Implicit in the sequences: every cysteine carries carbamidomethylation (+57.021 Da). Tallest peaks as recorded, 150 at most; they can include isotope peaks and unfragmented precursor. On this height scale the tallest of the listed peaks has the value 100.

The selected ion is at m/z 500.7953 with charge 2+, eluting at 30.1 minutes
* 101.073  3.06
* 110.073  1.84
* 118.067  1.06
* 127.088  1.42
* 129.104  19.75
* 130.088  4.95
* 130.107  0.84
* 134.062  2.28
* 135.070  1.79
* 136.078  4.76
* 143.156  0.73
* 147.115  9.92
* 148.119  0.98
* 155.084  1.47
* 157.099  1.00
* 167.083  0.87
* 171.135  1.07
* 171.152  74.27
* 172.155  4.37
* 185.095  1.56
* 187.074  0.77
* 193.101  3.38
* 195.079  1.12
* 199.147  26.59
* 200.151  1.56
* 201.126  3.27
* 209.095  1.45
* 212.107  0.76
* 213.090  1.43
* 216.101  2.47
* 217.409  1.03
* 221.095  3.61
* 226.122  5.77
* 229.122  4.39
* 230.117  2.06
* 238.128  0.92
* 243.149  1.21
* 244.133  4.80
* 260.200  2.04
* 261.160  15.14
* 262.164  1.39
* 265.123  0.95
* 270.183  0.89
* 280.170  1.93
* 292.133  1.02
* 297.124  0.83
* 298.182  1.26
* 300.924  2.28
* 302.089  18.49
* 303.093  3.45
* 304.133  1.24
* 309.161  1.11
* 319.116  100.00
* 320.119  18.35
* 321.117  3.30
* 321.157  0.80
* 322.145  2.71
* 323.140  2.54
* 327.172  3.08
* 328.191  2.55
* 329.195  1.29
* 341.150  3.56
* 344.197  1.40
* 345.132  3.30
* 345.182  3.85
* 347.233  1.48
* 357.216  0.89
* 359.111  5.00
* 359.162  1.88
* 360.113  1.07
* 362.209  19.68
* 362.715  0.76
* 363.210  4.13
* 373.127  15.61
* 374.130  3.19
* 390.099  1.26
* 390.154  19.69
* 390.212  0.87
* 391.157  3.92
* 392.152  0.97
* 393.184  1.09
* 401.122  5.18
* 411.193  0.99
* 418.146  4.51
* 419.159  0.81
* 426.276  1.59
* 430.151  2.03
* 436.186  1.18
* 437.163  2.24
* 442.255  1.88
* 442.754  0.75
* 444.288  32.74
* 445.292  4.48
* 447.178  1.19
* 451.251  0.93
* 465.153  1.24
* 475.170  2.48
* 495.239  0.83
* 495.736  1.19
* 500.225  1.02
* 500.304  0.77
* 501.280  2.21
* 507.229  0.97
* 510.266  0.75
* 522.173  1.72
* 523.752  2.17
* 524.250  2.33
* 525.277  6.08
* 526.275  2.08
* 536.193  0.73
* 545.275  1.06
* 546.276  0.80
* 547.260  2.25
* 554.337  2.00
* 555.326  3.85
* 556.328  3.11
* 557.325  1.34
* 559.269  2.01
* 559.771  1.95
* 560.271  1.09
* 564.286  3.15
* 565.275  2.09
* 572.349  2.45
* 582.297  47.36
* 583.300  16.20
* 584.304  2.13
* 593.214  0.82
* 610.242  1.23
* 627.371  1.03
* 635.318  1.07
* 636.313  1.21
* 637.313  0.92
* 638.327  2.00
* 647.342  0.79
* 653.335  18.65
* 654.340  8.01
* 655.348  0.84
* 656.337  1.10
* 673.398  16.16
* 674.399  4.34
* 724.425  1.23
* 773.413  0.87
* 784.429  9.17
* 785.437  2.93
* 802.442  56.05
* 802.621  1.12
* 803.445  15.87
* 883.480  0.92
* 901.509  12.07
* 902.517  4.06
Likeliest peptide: VVETQPSIK [99%]
PTMs: none; Chemical formula: C44H77N11O15; Monoisotopic mass: 999.5601 Da; Intensity explained: 41%; Bonds covered: 8 of 8; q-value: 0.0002; Organism: Brochothrix thermosphacta; Neutral mass: 999.576 Da
Fragment ions: 147.115 y1, 260.200 y2, 347.233 y3, 444.288 y4, 572.349 y5, 673.398 y6, 802.442 y7, 901.509 y8, 199.147 b2, 328.191 b3, 129.104 y1-18, 130.088 y1-17, 426.276 y4-18, 554.337 y5-18, 555.326 y5-17, 784.429 y7-18, 442.255 y8-18^2, 171.152 a2, 280.170 internal-PSI-18, 298.182 internal-PSI, 309.161 internal-TQP-18, 327.172 internal-TQP, 341.150 internal-ETQ-18, 359.162 internal-ETQ, 101.073 imm Q, 130.107 y1-18 isotope, 148.119 y1 isotope, 172.155 a2 isotope, 200.151 b2 isotope, 329.195 b3 isotope, 442.754 y8-18^2 isotope, 445.292 y4 isotope, 674.399 y6 isotope, 785.437 y7-18 isotope, 803.445 y7 isotope, 902.517 y8 isotope

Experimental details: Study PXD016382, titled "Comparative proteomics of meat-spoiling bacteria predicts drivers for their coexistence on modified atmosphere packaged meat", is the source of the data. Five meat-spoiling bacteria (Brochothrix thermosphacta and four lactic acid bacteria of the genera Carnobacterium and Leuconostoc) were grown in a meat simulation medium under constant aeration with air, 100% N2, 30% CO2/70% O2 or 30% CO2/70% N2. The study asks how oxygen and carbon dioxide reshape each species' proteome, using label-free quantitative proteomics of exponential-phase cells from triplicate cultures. The sample: material: bacterial cells; medium: meat simulation medium; time: exponential growth phase. Proteins were cut into peptides with trypsin. Spectra from Q Exactive HF-X, fragmentation method HCD.